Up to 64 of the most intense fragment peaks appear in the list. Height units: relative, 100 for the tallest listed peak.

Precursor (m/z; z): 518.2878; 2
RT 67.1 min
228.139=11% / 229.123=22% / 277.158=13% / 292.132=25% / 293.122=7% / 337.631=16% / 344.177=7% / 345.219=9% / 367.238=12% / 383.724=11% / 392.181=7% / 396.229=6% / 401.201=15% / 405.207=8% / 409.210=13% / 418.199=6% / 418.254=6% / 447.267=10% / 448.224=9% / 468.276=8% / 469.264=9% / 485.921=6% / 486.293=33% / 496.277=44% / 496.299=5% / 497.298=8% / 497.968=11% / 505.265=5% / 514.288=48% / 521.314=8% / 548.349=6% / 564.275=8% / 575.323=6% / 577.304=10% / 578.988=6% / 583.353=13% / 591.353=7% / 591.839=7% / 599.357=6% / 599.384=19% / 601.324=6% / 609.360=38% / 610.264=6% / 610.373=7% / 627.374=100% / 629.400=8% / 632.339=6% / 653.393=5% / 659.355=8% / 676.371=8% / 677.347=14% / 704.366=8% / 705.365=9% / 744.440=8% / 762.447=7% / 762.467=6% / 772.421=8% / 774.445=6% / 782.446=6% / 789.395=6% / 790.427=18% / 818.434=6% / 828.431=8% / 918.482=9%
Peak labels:
m/z 409.210: y3 +YQV
m/z 344.177: b3 +TLE
m/z 401.201: b4 +G
m/z 514.288: b5 +I
m/z 627.374: b6 +L
m/z 790.427: b7 +Y
m/z 918.482: b8 +Q
m/z 229.123: y2-NH3
m/z 392.181: y3-NH3
m/z 505.265: y4-NH3
m/z 496.277: b5-H2O
m/z 609.360: b6-H2O
m/z 772.421: b7-H2O
m/z 486.293: a5
Hits:
1. TLEGILYQV (98%)
Formula: C48H78N10O15; Mass error: -3.6 ppm; Share of listed intensity explained: 46%; Species: Bos taurus; Termini: one end was not made by the enzyme

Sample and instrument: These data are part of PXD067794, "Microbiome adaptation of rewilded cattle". The sample originates from Bos taurus. Microbial cells washed off faeces with tert-butanol/Tween buffer, bead-beaten in SDS lysis buffer, cleaned by SDS-PAGE, in-gel trypsin digestion; nano-LC-MS/MS on a timsTOF Pro. Sample details: material: feces; setting: rewilded free-ranging herd, forest and coastal foraging; extract: microbial cell protein, in-gel tryptic digest. The digest was prepared with trypsin. Mass spectrometer: timsTOF Pro.